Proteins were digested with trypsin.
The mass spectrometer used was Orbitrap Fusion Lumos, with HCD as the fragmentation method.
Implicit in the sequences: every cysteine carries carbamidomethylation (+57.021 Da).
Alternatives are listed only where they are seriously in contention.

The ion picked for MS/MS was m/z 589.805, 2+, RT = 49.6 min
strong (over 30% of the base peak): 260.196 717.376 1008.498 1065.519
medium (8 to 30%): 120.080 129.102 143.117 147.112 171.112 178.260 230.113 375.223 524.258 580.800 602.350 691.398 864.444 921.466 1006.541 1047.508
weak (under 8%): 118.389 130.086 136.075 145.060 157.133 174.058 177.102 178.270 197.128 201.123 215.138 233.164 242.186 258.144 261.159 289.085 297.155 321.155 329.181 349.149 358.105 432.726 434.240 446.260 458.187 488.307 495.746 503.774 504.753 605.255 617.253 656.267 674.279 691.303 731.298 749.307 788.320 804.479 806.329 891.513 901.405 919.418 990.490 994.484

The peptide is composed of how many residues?
Residue count: 11.

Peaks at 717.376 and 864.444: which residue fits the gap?
The separation is 147.068, consistent with phenylalanine (F) at residue mass 147.068.

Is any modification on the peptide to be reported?
None to report.

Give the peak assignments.
120.08 -> imm F; 129.10 -> y1-H2O; 130.09 -> y1-NH3; 143.12 -> a2; 145.06 -> internal-GS; 147.11 -> y1; 171.11 -> b2; 242.19 -> y2-H2O; 258.14 -> b3; 260.20 -> y2; 297.16 -> b4-H2O; 349.15 -> internal-GSGF; 375.22 -> y3; 432.73 -> y7(2+); 458.19 -> internal-DNID; 488.31 -> y4; 495.75 -> y9-H2O(2+); 504.75 -> y9(2+); 524.26 -> y10-H2O(2+); 580.80 -> precursor-H2O(2+); 602.35 -> y5; 674.28 -> b7-NH3; 691.30 -> b7; 717.38 -> y6; 864.44 -> y7; 901.41 -> b9-H2O; 919.42 -> b9; 921.47 -> y8; 990.49 -> y9-H2O; 1008.50 -> y9; 1047.51 -> y10-H2O; 1065.52 -> y10

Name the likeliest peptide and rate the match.
IGSGFDNIDIK
Reliability: high, 99%

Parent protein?
C-terminal-binding protein 1 (CTBP1, A0A096N3F3, Papio anubis), residues 87 to 97.

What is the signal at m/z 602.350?
You are looking at y5 at m/z 602.350, which corresponds to the last 5 residues (NIDIK), charge 1+.